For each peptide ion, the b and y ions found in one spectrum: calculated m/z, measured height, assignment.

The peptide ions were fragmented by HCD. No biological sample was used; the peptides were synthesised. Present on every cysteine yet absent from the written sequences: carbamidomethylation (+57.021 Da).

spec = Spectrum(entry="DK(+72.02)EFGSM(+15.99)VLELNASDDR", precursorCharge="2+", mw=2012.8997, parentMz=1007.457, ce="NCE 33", m_z=np.array([175.119, 290.146, 316.150, 405.173, 445.193, 492.205, 563.242, 592.261, 649.283, 677.285, 726.340, 790.369, 883.350, 919.412, 920.401, 1032.496, 1131.564, 1278.599, 1365.631, 1422.653, 1569.721]), I=np.array([433, 661, 838, 128, 999, 242, 257, 52, 57, 517, 33, 639, 89, 728, 248, 886, 470, 118, 65, 219, 126]), assignment=["y1", "y2", "b2", "y3", "b3", "y4", "y5", "b4", "b5", "y6", "b12²⁺", "y7", "b7", "y8", "b16²⁺", "y9", "y10", "y11", "y12", "y13", "y14"])

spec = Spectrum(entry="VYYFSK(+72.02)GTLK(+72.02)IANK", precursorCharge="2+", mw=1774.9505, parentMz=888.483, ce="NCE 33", m_z=np.array([147.113, 261.156, 263.139, 332.193, 426.202, 445.277, 645.393, 758.477, 859.525, 916.546, 1116.662, 1203.694, 1350.763, 1513.826]), I=np.array([220, 408, 999, 446, 374, 351, 242, 194, 109, 675, 207, 436, 319, 112]), assignment=["y1", "y2", "b2", "y3", "b3", "y4", "y5", "y6", "y7", "y8", "y9", "y10", "y11", "y12"])

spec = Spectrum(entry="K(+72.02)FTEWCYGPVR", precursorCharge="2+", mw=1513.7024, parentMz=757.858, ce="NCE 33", m_z=np.array([175.119, 348.192, 371.240, 428.262, 449.239, 578.282, 591.325]), I=np.array([739, 999, 322, 754, 913, 120, 664]), assignment=["y1", "b2", "y3", "y4", "b3", "b4", "y5"])

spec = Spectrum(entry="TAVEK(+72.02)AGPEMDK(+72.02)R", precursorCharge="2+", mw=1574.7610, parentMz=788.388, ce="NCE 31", m_z=np.array([173.092, 175.119, 272.160, 375.235, 401.203, 424.203, 452.713, 478.240, 488.232, 490.262, 588.290, 601.319, 621.302, 652.811, 702.345, 750.345, 826.430, 847.398, 904.419, 975.456, 1086.514, 1175.573, 1304.615, 1403.683]), I=np.array([398, 332, 261, 408, 270, 32, 21, 2, 21, 155, 39, 96, 92, 4, 30, 12, 21, 278, 999, 663, 6, 190, 178, 18]), assignment=["b2", "y1", "b3", "y2", "b4", "y6²⁺", "y7²⁺", "b9²⁺", "y8²⁺", "y3", "y9²⁺", "b5", "y4", "y10²⁺", "y11²⁺", "y5", "b8", "y6", "y7", "y8", "b10", "y9", "y10", "y11"])

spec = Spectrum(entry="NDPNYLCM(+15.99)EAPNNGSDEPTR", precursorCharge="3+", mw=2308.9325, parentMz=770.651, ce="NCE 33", m_z=np.array([175.119, 327.130, 441.173, 761.342, 877.351, 935.391, 1549.605, 1606.626]), I=np.array([999, 71, 51, 103, 785, 328, 90, 83]), assignment=["y1", "b3", "b4", "y7", "b7", "y16²⁺", "b13", "b14"])

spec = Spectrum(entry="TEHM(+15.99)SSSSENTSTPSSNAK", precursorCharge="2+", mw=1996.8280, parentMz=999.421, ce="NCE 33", m_z=np.array([147.113, 231.098, 332.193]), I=np.array([999, 341, 500]), assignment=["y1", "b2", "y3"])

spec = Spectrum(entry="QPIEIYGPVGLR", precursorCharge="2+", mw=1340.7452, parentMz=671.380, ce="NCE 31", m_z=np.array([175.119, 226.119, 288.203, 339.203, 345.224, 381.219, 468.245, 541.346, 598.367, 744.393, 761.430, 874.515, 898.467, 1003.557, 1054.557, 1116.641, 1167.641, 1213.694]), I=np.array([870, 214, 33, 443, 95, 86, 50, 144, 662, 15, 999, 496, 6, 297, 30, 476, 6, 49]), assignment=["y1", "b2", "y2", "b3", "y3", "y7²⁺", "b4", "y5", "y6", "b6", "y7", "y8", "b8", "y9", "b10", "y10", "b11", "y11"])